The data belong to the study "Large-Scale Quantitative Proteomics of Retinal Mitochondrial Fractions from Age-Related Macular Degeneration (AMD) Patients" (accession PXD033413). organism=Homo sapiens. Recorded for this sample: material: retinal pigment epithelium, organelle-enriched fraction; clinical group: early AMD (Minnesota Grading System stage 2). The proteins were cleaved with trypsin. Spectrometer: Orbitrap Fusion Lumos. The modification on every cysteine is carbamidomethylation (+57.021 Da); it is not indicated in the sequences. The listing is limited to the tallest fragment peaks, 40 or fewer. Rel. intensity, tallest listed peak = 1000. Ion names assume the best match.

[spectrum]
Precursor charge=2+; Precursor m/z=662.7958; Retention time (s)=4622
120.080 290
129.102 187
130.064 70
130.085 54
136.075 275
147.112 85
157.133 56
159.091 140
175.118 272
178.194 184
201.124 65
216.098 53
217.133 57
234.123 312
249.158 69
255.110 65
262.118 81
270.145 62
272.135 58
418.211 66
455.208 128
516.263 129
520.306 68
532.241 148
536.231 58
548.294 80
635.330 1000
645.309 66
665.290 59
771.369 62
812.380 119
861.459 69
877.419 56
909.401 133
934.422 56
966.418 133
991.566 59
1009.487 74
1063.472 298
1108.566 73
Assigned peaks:
  120.08 imm F
  129.10 y1-H2O
  130.09 y1-NH3
  147.11 y1
  234.12 a2
  262.12 b2
  455.21 y7++
  532.24 y9++
  536.23 y4
  665.29 y5
  909.40 y7
  966.42 y8
  1063.47 y9
Leading candidate: NFPGPFEEEMK - 99%
Precursor mass error: -2.6 ppm
Share of listed intensity explained: 37%
Backbone bonds with an ion: 6 of 10
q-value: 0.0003
Taxon: Homo sapiens
Observed mass: 1323.577 Da
Cleavage: one end was not made by the enzyme
Order not fixed by the main ion series: N1-F2, P5-F6, E8-M10